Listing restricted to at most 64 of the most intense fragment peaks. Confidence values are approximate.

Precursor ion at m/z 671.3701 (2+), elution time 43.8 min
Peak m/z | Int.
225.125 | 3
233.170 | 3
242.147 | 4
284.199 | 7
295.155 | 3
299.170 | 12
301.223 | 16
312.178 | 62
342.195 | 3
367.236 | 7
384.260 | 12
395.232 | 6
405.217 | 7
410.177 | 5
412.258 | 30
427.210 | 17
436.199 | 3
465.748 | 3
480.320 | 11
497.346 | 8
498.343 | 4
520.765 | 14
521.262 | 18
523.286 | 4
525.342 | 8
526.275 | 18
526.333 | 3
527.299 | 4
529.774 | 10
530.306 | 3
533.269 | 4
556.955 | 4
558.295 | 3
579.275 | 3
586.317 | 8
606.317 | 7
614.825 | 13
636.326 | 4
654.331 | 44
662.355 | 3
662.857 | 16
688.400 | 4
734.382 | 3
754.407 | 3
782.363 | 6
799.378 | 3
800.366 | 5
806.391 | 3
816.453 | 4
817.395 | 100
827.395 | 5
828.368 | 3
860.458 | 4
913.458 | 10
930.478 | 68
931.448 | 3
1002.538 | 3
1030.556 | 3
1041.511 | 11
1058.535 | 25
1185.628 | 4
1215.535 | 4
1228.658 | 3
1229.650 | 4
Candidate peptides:
* LGLQLYQVDHR (prob. 0.99)
Modified residues: none
Theoretical neutral mass: 1340.7201 Da
Error: +4.1 ppm
Intensity explained: 83%
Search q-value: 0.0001
Observed mass: 1340.726 Da
Residues the ladder does not order: H10-R11
Fragment matches: 312.18 = y2; 427.21 = y3; 526.28 = y4; 654.33 = y5; 817.40 = y6; 930.48 = y7; 465.75 = y7(2+); 1058.54 = y8; 529.77 = y8(2+); 586.32 = y9(2+); 1228.66 = y10; 614.83 = y10(2+); 284.20 = b3; 412.26 = b4; 525.34 = b5; 688.40 = b6; 816.45 = b7; 1030.56 = b9; 295.16 = y2-17; 410.18 = y3-17; 636.33 = y5-18; 799.38 = y6-18; 800.37 = y6-17; 913.46 = y7-17; 1041.51 = y8-17; 520.77 = y8-18(2+); 521.26 = y8-17(2+); 606.32 = y10-17(2+); 395.23 = b4-17; 384.26 = a4; 497.35 = a5; 662.36 = parent-18(2+); 662.86 = parent-17(2+); 299.17 = int(GLQ); 405.22 = int(QLY); 533.27 = int(QLYQ)

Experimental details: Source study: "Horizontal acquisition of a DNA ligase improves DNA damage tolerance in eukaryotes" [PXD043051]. Sample: Adineta vaga. Experimental condition: material: whole animal soluble protein extract. Protease: trypsin. The data come from timsTOF Pro.